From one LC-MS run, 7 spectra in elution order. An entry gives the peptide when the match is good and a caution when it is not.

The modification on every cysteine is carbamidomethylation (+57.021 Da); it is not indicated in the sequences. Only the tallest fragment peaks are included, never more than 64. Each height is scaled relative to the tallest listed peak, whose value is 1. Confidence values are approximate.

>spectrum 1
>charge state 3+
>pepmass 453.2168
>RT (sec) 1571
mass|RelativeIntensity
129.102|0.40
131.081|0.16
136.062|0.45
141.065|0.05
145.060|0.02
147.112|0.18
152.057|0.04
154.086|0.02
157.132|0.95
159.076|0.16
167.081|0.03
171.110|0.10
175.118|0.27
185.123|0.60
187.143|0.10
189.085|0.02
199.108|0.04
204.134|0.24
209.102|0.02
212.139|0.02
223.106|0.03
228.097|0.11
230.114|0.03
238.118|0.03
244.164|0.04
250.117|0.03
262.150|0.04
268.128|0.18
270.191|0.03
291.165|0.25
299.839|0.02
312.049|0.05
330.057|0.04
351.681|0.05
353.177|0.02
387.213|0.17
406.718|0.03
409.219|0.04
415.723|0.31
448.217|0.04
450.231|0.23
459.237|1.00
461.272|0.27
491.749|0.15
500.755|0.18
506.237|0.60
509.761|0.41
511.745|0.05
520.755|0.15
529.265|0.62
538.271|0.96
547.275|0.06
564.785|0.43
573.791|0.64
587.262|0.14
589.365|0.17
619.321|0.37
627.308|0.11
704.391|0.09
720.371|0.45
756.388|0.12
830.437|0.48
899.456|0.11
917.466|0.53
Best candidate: LAGTSGS[Phospho]DKGLSGK, 0.99
Precursor mass error: -0.0 ppm; Taxon: Homo sapiens; Neutral mass: 1356.629 Da
Assigned peaks: y1-18 129.102, int(GT-28) 131.081, int(GT-18) 141.065, int(SG) 145.060, y1 147.112, a2 157.132, int(GT) 159.076, int(TS) 189.085, y2 204.134, int(AGT) 230.114, y3 291.165, y8-98(2+) 387.213, y9-98(2+) 415.723, y10-98(2+) 459.237, y5 461.272, y11-98(2+) 509.761, y12-98(2+) 538.271, y13-98(2+) 573.791, y12(2+) 587.262, y6 589.365, y7 704.391, y9-98 830.437, y10-98 917.466

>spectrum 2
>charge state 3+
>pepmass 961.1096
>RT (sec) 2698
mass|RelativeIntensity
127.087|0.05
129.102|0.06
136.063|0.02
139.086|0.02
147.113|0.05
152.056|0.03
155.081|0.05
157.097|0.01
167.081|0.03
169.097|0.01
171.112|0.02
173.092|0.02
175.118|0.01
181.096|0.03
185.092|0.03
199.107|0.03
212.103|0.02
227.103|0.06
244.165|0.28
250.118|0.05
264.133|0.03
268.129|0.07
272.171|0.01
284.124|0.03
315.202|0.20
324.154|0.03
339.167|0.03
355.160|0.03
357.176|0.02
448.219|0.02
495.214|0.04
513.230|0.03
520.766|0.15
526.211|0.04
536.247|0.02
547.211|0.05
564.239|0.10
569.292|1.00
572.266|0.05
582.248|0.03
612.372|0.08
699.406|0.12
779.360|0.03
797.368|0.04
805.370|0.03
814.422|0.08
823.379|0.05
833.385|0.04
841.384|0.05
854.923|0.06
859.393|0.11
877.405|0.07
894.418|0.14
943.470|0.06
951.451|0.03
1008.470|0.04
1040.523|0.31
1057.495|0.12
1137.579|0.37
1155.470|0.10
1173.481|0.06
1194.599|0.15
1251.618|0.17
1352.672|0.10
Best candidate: AGPEGTS[Phospho]PPTPTPSTATGGPPEDSPTVAPK, 0.60; AGPEGTSPPT[Phospho]PTPSTATGGPPEDSPTVAPK, 0.35
Taxon: Homo sapiens; Neutral mass: 2880.307 Da
Assigned peaks (top candidate): int(GP-28) 127.087, y1-18 129.102, y1 147.113, int(GP) 155.081, int(PS-28) 157.097, int(PS-18) 167.081, int(AP) 169.097, int(VA) 171.112, int(TA) 173.092, int(PT-18) 181.096, int(PS) 185.092, int(PT) 199.107, int(GGP) 212.103, int(PE) 227.103, y2 244.165, int(GPE) 284.124, y3 315.202, int(PPE) 324.154, b4 355.160, int(PSTA) 357.176, b6-18 495.214, b6 513.230, y10(2+) 520.766, int(PPEDS) 526.211, y11(2+) 569.292, b7-98 582.248, y6 612.372, y7 699.406, y8 814.422, y18(2+) 854.923, b10-98 877.405, y9 943.470, y10 1040.523, y11 1137.579, b12-18 1155.470, b12 1173.481, y12 1194.599, y13 1251.618, y14 1352.672

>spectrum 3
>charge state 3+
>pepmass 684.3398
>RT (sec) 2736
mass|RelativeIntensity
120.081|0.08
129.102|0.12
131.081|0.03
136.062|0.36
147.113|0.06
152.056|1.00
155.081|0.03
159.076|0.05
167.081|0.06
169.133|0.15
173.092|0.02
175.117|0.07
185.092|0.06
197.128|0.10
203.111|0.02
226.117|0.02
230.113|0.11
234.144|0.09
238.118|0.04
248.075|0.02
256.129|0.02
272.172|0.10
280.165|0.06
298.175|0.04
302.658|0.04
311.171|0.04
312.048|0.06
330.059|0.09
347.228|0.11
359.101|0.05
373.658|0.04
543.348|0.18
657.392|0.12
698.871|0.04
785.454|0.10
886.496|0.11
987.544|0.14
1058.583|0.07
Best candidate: ASPVTTS[Phospho]PTAATTQNPVLSK, 0.90
Precursor mass error: -0.4 ppm; Taxon: Homo sapiens; Neutral mass: 2049.998 Da
Assigned peaks: y1-18 129.102, a2 131.081, y1 147.113, b2 159.076, y2 234.144, b3-18 238.118, b3 256.129, int(PVT-18) 280.165, int(PVT) 298.175, int(NPV) 311.171, y3 347.228, y5 543.348, y6 657.392, y14-98(2+) 698.871, y7 785.454, y8 886.496, y9 987.544, y10 1058.583

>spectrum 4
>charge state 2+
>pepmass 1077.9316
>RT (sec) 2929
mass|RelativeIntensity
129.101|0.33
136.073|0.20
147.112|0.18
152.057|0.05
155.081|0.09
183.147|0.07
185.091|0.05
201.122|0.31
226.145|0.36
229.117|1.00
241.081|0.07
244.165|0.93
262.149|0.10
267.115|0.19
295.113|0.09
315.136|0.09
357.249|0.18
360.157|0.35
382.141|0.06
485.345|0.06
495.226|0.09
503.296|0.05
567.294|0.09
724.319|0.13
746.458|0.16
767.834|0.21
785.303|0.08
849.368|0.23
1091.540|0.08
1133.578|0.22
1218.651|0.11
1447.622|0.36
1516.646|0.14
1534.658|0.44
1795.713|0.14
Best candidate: VEMYSGS[Phospho]DDDDDFNKLPK, 0.98
Precursor mass error: -0.6 ppm; Taxon: Homo sapiens; Neutral mass: 2153.849 Da
Assigned peaks: y1-18 129.101, imm Y 136.073, y1 147.112, a2 201.122, b2 229.117, y2 244.165, int(MY-28) 267.115, int(MY) 295.113, y3 357.249, b3 360.157, int(MYS) 382.141, y4 485.345, int(FNKL) 503.296, y13-98(2+) 724.319, y6 746.458, y14-98(2+) 767.834, y15-98(2+) 849.368, y9 1091.540, y13-98 1447.622, y14-98 1534.658, y15 1795.713

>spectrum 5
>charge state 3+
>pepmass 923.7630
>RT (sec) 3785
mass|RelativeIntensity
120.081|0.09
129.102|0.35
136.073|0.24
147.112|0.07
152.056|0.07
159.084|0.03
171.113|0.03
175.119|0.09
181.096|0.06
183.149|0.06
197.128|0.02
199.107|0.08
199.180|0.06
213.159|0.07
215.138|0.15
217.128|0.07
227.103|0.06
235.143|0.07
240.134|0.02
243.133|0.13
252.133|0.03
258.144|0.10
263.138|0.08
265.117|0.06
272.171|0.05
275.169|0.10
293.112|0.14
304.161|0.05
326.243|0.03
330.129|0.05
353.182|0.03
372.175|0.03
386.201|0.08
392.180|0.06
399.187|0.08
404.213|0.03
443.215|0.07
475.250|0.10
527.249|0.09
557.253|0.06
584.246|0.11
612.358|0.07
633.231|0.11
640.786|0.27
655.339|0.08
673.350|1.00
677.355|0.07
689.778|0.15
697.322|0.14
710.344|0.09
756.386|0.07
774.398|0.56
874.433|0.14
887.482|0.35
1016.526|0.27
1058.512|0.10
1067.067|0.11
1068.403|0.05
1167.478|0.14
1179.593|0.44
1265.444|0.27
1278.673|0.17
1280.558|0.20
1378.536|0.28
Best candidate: KPEDSPS[Phospho]DDDVLIVYELTPTAEQK, 0.80; KPEDS[Phospho]PSDDDVLIVYELTPTAEQK, 0.20
Taxon: Homo sapiens; Neutral mass: 2768.267 Da
Assigned peaks (top candidate): y1-18 129.102, imm Y 136.073, y1 147.112, int(TP-28) 171.113, int(TP-18) 181.096, int(LT-18) 197.128, int(TP) 199.107, int(VL) 213.159, int(LT) 215.138, b4-17(2+) 227.103, int(VY-28) 235.143, int(EL) 243.133, y2-17 258.144, int(VY) 263.138, int(YE-28) 265.117, y2 275.169, int(YE) 293.112, int(VLI) 326.243, int(DDV) 330.129, y3-18 386.201, int(VYE) 392.180, int(PTAE) 399.187, y3 404.213, int(DDVL) 443.215, y4 475.250, int(PTAEQ) 527.249, b5 557.253, b11-98(2+) 584.246, b11(2+) 633.231, b12-98(2+) 640.786, y6-18 655.339, y6 673.350, b12(2+) 689.778, b13-98(2+) 697.322, y7-18 756.386, y7 774.398, y8 887.482, y9 1016.526, b10-98 1068.403, b11-98 1167.478, y10 1179.593, b11 1265.444, b12-98 1280.558, b12 1378.536

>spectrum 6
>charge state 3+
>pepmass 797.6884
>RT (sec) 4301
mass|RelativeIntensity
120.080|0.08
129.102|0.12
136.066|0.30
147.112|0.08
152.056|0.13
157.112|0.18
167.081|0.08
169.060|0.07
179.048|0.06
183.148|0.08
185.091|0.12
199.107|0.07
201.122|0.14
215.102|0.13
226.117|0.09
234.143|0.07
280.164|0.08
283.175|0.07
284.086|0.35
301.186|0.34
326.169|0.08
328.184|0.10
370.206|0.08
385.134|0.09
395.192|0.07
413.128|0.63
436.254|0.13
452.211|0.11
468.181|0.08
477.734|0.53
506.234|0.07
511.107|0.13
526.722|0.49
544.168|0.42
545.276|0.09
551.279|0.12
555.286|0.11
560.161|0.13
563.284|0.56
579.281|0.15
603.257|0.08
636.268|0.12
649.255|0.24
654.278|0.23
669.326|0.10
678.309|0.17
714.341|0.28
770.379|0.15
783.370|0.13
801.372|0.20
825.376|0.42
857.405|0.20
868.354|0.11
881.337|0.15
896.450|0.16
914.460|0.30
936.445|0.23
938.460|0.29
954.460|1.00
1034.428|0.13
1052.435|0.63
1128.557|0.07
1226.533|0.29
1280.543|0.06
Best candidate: VGS[Phospho]PLDYSLVDLPSTNGQS[Phospho]PGK, 0.99
Precursor mass error: -0.4 ppm; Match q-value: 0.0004; Taxon: Homo sapiens; Neutral mass: 2390.043 Da
Assigned peaks: a2 129.102, y1 147.112, int(PS-18) 167.081, int(PS) 185.091, int(SL) 201.122, int(VD) 215.102, b3-98 226.117, y3-18 283.175, y3 301.186, int(PLD) 326.169, int(LVD) 328.184, y4-98 370.206, b5-98 436.254, y4 468.181, y10-98(2+) 477.734, y10(2+) 526.722, b6-98 551.279, y6-98 555.286, b6 649.255, y7-98 669.326, b7-98 714.341, y8-98 770.379, b8-98 801.372, y9-98 857.405, y8 868.354, b8-18 881.337, b9-98 914.460, y10-98 954.460, y10-18 1034.428, y10 1052.435, b11-98 1128.557, b11 1226.533, y12 1280.543

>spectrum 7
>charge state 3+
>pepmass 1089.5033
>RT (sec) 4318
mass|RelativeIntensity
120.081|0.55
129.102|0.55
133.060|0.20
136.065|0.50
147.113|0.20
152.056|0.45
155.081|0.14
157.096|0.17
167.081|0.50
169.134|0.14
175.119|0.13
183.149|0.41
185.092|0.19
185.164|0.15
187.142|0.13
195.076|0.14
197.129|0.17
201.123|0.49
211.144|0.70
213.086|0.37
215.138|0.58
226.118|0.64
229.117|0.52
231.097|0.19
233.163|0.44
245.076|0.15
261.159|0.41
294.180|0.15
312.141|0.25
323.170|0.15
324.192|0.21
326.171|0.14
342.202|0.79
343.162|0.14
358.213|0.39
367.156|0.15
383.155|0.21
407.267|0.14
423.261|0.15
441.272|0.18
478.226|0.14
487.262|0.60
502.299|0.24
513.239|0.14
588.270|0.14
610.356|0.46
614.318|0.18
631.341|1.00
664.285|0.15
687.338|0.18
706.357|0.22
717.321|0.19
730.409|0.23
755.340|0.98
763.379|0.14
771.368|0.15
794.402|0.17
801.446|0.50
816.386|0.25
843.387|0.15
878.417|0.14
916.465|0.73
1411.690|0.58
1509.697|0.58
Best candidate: EVLVEDMVSQEEAQGLPSS[Phospho]ELDAVENQLK, 0.65; EVLVEDMVSQEEAQGLPS[Phospho]SELDAVENQLK, 0.25
Taxon: Homo sapiens; Neutral mass: 3265.488 Da
Assigned peaks (top candidate): y1-18 129.102, y1 147.113, a2 201.123, b2 229.117, b3-18 324.192, b3 342.202, int(VEN) 343.162, b4-18 423.261, b4 441.272, y4 502.299, y5-17 614.318, y5 631.341, y13-98(2+) 706.357, y6 730.409, y13(2+) 755.340, y7 801.446, b7 816.386, y8 916.465, y13-98 1411.690, y13 1509.697

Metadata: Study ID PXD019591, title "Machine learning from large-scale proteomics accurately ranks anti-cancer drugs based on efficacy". The sample derives from Homo sapiens. Recorded for this sample: material: cancer cell line. Enzyme used for proteolysis: trypsin. Mass spectrometer: Q Exactive Plus.